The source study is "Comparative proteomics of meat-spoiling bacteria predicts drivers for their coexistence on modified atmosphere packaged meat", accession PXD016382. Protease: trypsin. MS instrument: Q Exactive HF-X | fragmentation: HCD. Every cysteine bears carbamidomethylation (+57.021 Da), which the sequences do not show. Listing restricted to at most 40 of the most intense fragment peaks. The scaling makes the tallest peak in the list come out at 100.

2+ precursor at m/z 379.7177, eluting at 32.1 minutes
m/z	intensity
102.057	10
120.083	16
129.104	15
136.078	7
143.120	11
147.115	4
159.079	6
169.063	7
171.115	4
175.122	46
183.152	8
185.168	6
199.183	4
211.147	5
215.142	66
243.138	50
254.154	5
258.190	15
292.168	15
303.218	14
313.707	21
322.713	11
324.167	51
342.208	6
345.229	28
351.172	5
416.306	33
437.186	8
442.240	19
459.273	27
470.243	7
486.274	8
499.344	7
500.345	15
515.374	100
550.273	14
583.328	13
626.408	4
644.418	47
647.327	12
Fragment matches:
mz,ion
175.122,y1+ +R
345.229,y3+ +GI
459.273,y4+ +N
442.240,y4-NH3+
169.063,b2-H2O+
102.057,a1+
159.079,a2+
Peptide: EGLNGIR (90%)
Chemical formula: C31H55N11O11; Monoisotopic mass: 757.4083 Da; Mass error: +16.6 ppm; Explained intensity: 19%; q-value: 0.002; Stretches of unproven order: E1-L3, G5-I6